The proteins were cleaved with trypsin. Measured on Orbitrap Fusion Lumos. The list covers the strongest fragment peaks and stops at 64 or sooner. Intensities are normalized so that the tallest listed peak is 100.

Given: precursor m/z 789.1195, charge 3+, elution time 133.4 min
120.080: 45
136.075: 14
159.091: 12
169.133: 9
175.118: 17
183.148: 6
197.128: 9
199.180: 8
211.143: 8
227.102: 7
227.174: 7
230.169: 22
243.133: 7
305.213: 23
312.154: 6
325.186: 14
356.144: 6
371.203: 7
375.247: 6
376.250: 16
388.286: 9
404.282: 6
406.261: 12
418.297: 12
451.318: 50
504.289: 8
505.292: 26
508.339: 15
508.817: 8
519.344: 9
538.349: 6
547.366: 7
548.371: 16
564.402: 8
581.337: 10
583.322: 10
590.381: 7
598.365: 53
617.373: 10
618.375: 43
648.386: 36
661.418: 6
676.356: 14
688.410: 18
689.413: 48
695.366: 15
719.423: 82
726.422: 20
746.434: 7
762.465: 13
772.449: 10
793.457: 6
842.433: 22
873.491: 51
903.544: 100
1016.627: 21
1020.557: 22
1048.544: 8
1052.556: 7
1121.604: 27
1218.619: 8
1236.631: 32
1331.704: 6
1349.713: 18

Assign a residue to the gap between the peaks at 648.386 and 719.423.
Gap 71.037: alanine (A), residue mass 71.037.

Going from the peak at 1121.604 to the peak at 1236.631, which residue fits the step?
The observed gap, 115.027, agrees with the residue mass of aspartate (D), 115.027.

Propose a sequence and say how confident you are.
(+304.21)-TLEAALLLDTFFQPLNVR
Confidence: firm, 99%

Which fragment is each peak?
175.118 y1, 598.365 y5, 726.422 y6, 873.491 y7, 1020.557 y8, 1121.604 y9, 1236.631 y10, 1349.713 y11, 406.261 b1, 519.344 b2, 648.386 b3, 719.423 b4, 903.544 b6, 1016.627 b7, 371.203 y3-NH3, 581.337 y5-NH3, 1218.619 y10-H2O, 1331.704 y11-H2O, 772.449 b5-H2O, 183.148 int(PL-CO), 199.180 int(LL-CO), 211.143 int(PL), 227.174 int(LL), 243.133 int(LE), 325.186 int(PLN), 120.080 imm(F), 305.213 cleaved tag

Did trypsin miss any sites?
No.